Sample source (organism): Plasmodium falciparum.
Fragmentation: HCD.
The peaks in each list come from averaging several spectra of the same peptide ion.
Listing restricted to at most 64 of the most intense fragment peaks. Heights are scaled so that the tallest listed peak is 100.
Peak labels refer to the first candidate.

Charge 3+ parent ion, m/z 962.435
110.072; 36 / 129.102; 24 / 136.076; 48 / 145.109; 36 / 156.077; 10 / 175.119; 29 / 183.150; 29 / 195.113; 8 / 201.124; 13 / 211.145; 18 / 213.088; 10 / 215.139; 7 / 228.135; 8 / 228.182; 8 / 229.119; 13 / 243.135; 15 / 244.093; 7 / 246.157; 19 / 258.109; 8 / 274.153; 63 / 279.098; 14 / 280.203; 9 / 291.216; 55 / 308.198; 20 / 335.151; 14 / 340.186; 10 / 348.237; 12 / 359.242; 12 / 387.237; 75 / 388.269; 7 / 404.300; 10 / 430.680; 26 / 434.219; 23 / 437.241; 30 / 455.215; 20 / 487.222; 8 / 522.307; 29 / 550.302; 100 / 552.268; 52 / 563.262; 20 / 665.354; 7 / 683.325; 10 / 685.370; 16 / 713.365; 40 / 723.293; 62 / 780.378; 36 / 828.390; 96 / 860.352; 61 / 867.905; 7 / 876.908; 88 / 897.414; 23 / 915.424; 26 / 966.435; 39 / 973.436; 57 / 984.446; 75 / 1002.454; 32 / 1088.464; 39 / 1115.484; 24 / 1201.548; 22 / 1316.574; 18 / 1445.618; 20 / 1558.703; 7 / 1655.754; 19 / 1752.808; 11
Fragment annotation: imm H = 110.07, imm Y = 136.08, intact tag = 145.11, y1 = 175.12, int(PI-CO) = 183.15, int(PP) = 195.11, int(DI-CO) = 201.12, int(PI) = 211.15, int(IE-CO) = 215.14, int(DI) = 229.12, int(IE) = 243.14, a1 = 246.16, b1 = 274.15, int(YD) = 279.10, int(PPI) = 308.20, y2 = 335.15, int(PIE) = 340.19, a2 = 359.24, b2 = 387.24, y6²⁺ = 430.68, y3 = 434.22, int(PPIE) = 437.24, int(PIED) = 455.22, y7²⁺ = 487.22, a3 = 522.31, b3 = 550.30, int(PPIED) = 552.27, y4 = 563.26, int(PPIEDI) = 665.35, int(PIEDID) = 683.33, a4 = 685.37, b4 = 713.37, y5 = 723.29, b5 = 828.39, y6 = 860.35, y14-H2O²⁺ = 867.91, y14²⁺ = 876.91, b6-H2O = 897.41, b6 = 915.42, y7 = 973.44, b7-H2O = 984.45, b7 = 1002.45, y8 = 1088.46, b8-H2O = 1115.48, y9 = 1201.55, y10 = 1316.57, y11 = 1445.62, y12 = 1558.70, y13 = 1655.75, y14 = 1752.81
Proposed peptide: [iTRAQ4plex]-EIYYDSSMPPIEDIDIHC[Carbamidomethyl]EVC[Carbamidomethyl]R (confidence 99%)
Modifications: an iTRAQ 4-plex tag on the N-terminus, carbamidomethylation on C18 and carbamidomethylation on C21 | Matched intensity: 86% | Backbone bonds with an ion: 21 of 21 | Residues the ladder does not order: none